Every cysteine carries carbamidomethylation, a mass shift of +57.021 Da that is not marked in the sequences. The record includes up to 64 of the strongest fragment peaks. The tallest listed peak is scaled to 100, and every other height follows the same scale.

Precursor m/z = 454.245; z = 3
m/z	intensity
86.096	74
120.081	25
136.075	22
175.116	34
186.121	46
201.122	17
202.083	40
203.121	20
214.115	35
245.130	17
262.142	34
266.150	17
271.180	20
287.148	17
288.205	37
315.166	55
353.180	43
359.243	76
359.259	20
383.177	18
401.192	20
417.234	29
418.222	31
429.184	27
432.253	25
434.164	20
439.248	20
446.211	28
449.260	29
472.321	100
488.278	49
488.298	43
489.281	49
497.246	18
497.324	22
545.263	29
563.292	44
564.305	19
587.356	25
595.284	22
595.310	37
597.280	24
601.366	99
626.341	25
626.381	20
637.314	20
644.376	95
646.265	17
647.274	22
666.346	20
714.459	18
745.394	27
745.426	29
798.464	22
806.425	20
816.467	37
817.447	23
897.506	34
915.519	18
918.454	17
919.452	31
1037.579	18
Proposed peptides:
1. SNLMVATGDLAIR (0.99)
Backbone bonds with an ion: 11 of 12
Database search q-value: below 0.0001
Source protein: Condensin complex subunit 1 (NCAPD2, Q15021)
Position in protein: 1073-1085
Measured neutral mass: 1359.713 Da
Order not shown by the fragments: S1-N2
Fragment annotation:
86.096	74	L/I immonium
120.081	25	none
136.075	22	none
175.116	34	y1
186.121	46	none
201.122	17	none
202.083	40	b2
203.121	20	none
214.115	35	none
245.130	17	none
262.142	34	none
266.150	17	none
271.180	20	y2-NH3
287.148	17	none
288.205	37	y2
315.166	55	b3
353.180	43	none
359.243	76	y3
359.259	20	none
383.177	18	none
401.192	20	none
417.234	29	none
418.222	31	none
429.184	27	b4-NH3
432.253	25	none
434.164	20	none
439.248	20	none
446.211	28	b4
449.260	29	y9-H2O 2+
472.321	100	y4
488.278	49	none
488.298	43	none
489.281	49	none
497.246	18	none
497.324	22	none
545.263	29	none
563.292	44	none
564.305	19	none
587.356	25	y5
595.284	22	none
595.310	37	none
597.280	24	none
601.366	99	none
626.341	25	none
626.381	20	none
637.314	20	none
644.376	95	y6
646.265	17	none
647.274	22	none
666.346	20	none
714.459	18	none
745.394	27	none
745.426	29	y7
798.464	22	y8-H2O
806.425	20	none
816.467	37	y8
817.447	23	none
897.506	34	y9-H2O
915.519	18	y9
918.454	17	none
919.452	31	none
1037.579	18	none

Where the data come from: organism=Homo sapiens. Conditions of this sample: material: induced pluripotent stem cells; strain: 32R1-P32. The proteins were cleaved with trypsin. Analysis was carried out on TripleTOF 5600.